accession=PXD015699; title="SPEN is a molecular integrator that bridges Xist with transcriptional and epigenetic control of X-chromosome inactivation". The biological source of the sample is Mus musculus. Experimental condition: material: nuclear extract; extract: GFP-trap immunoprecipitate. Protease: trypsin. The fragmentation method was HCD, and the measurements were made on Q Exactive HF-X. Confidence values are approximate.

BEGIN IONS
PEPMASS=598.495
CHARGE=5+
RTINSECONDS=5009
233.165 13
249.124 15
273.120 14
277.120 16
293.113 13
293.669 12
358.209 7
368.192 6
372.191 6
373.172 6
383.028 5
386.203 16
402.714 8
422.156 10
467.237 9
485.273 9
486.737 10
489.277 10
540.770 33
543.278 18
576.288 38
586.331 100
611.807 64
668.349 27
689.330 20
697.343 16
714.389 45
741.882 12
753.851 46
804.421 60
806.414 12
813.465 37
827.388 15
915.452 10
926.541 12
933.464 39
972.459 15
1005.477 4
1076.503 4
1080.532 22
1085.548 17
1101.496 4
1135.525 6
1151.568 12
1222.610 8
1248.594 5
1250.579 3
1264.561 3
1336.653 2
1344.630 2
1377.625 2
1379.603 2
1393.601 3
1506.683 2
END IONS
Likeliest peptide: KEDEKAAAEIYEEFLAAFEGSDGNKVK, probability 90%
Calculated mass: 2987.4400 Da | Intensity explained: 60% | Bond coverage: 11 of 26 | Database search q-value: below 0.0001 | Species: Mus musculus | Order not shown by the fragments: K1-D3, E4-E9, Y11-E12, G20-K27
Peaks accounted for: int EF-CO 249.12; int EF 277.12; int YE 293.11; b3 373.17; y8^2+ 402.71; int YEE 422.16; y9^2+ 467.24; b9^2+ 486.74; y10^2+ 540.77; b10^2+ 543.28; y11^2+ 576.29; y12^2+ 611.81; y13^2+ 668.35; b12^2+ 689.33; y14^2+ 741.88; b13^2+ 753.85; y8 804.42; b14^2+ 827.39; y9-H2O 915.45; y9 933.46; b9 972.46; y10 1080.53; b10 1085.55; y11 1151.57; y12 1222.61; b13 1506.68